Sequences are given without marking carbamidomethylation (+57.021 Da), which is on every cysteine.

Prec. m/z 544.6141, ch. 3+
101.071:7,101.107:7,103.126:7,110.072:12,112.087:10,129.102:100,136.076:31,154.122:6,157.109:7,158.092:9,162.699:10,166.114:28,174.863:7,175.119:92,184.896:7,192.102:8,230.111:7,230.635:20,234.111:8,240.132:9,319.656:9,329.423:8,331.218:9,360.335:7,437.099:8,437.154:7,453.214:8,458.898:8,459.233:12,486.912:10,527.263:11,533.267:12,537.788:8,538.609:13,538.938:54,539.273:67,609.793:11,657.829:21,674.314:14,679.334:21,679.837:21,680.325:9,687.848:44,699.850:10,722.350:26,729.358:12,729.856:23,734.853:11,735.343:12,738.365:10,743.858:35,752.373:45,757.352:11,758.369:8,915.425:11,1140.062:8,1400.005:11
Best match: KEMQLRQEEERR
Conf.: 90%
Calculated monoisotopic mass: 1630.8209 Da | Precursor error: -0.3 ppm | Share of listed intensity explained: 52% | Bonds covered: 5 of 11 | Residues whose order the peaks leave open: M3-E9
Assignments:
175.119,y1+
331.218,y2+
166.114,y2++
230.635,y3++
687.848,y10++
458.898,y10+++
752.373,y11++
729.358,b11++
157.109,y1-H2O+
158.092,y1-NH3+
679.334,y10-NH3++
743.858,y11-NH3++
240.132,b2-H2O+
101.107,a1+
538.609,precursor-H2O+++
538.938,precursor-NH3+++
101.071,imm Q
112.087,imm R-NH3
459.233,y10+++ 13C
539.273,precursor-NH3+++ 13C
679.837,y10-NH3++ 13C

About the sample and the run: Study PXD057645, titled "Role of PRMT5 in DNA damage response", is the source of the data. Biological source: Homo sapiens. Protease for the digest: trypsin. Instrument: Orbitrap Exploris 240; fragmentation: HCD.